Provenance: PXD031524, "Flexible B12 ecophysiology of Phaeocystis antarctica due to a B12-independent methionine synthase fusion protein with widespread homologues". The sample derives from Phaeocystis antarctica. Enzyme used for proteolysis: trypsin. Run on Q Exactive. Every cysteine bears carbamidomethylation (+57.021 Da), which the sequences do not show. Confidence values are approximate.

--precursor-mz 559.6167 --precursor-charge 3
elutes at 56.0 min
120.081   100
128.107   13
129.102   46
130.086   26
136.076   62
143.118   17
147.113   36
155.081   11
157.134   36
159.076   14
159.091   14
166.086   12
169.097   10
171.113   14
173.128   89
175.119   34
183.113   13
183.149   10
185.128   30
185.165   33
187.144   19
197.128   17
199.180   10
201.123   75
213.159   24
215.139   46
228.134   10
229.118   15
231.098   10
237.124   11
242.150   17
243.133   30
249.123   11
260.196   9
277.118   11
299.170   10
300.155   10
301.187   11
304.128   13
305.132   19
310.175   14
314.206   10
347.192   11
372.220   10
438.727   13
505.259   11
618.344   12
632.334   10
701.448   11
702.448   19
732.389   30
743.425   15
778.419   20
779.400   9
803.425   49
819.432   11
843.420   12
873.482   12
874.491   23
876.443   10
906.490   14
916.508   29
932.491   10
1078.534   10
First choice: VTLDGNPHSFEGIYK
Certainty: high, 90%
Calculated monoisotopic mass: 1675.8206 Da
Cleavages seen: 5 of 14
From protein: Uncharacterized protein (PANT1444_LOCUS22063, A0A7S0I6G3)
Protein positions: 251-265
Observed mass: 1675.828 Da
Peaks accounted for: {"147.113": "y1", "310.175": "y2", "843.420": "y7", "201.123": "b2", "314.206": "b3", "129.102": "y1-H2O", "130.086": "y1-NH3", "183.113": "b2-H2O", "173.128": "a2", "300.155": "int EGI", "120.081": "imm F", "136.076": "imm Y"}